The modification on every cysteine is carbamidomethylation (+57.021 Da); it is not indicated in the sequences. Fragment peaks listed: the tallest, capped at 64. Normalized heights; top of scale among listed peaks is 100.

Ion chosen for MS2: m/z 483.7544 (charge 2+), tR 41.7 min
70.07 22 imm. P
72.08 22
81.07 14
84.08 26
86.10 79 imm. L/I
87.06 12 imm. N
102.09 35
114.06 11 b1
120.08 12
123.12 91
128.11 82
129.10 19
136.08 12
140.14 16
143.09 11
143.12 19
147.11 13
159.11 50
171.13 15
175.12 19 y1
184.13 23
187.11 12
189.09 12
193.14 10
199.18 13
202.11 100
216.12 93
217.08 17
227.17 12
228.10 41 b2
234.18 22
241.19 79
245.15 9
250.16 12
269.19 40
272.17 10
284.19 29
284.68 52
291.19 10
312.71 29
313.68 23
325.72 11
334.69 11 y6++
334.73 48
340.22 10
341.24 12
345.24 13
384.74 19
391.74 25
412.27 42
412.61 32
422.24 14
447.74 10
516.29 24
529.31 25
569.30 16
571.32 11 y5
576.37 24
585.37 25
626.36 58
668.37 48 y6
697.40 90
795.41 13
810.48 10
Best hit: (+42.01)-ANAPGPEIR (90%)
Mods: acetylation on the N-terminus; Matched intensity: 14%; Bonds covered: 5 of 8; Protein: KIF-binding protein (Kifbp, Q6ZPU9); Protein positions: 2-10

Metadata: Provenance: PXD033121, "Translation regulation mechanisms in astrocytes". The sample is from Mus musculus. Proteolysis was carried out with trypsin. The measurements used Q Exactive HF as the mass spectrometer and HCD for fragmentation.